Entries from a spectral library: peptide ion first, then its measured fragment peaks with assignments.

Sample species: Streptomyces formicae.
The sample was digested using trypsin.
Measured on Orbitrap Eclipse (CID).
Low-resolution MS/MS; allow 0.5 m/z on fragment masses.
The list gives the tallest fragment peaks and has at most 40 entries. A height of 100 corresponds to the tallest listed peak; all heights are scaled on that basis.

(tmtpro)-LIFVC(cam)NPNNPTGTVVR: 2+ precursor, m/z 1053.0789
390.30 11 a1
418.28 40 b1
531.34 41 y5 or b2
650.50 7 a3
678.42 37 b3
729.42 34 y7
749.54 6 a4
777.56 47 b4
843.51 13 y8
937.55 26 b5
960.53 7
1023.61 8 a6
1031.00 12
1035.43 8
1036.54 8
1037.53 7
1168.62 35 y11
1262.62 9 b8
1311.66 10 y12-NH3
1328.60 76 y12
1329.59 12 y12 M+1
1376.74 33 b9
1377.68 6 b9 M+1
1427.74 48 y13
1428.66 11 y13 M+1
1557.68 8
1574.77 100 y14
1575.75 23 y14 M+1
1687.86 72 y15
1688.84 18 y15 M+1
1875.94 8
1930.99 13 b15
1943.95 12
1944.92 37
1945.88 12
1947.00 10
1947.93 23
1948.86 21
1949.94 27
1950.98 20
Probability correct: 99%

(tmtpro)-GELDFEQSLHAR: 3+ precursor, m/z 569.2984
246.14 12 y2
347.64 10
383.24 31 y3
421.22 11
422.21 37
447.21 24
448.14 100
451.27 17
491.25 18 b2
494.28 39 y8^2
494.83 14
496.30 18 y4
498.15 10 b6^2
519.24 14
534.47 25
538.37 21
551.25 11
551.71 13 y9^2
552.22 11
557.58 29
560.28 10
563.34 14 prec-H2O^3
575.82 10
583.33 44 y5
596.90 17 b8-H2O^2
604.37 19 b3
605.75 9 b8^2
628.36 19
628.90 8
666.33 9
711.39 38 y6
712.39 11 y6 M+1
719.42 86 b4
720.37 20 b4 M+1
730.84 19 b10^2
731.41 11
766.36 11 b11^2
840.42 16 y7
866.45 31 b5
995.51 19 b6
Probability correct: 99%

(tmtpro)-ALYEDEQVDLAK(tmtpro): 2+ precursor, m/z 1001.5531
376.25 19 b1
451.33 39 y1
452.26 14 y1 M+1
489.37 19 b2
522.33 22 y2
635.44 46 y3
636.49 18 y3 M+1
652.40 12 b3
750.44 27 y4
751.41 26
849.55 22 y5
896.31 31 b5
896.74 26
897.44 34
979.38 13
1025.45 13 b6
1106.62 32 y7
1107.56 24 y7 M+1
1154.42 20
1222.71 14
1252.62 26 b8
1253.55 48
1351.62 19
1367.63 43 b9
1368.59 100
1369.80 18
1480.70 21 b10
1481.52 27
1481.89 27
1514.70 21
1552.79 71
1627.81 27
1773.93 14
1843.96 14
1844.88 30
1846.92 47
1847.91 90
1848.26 14
1848.80 19
1850.02 13
Probability correct: 99%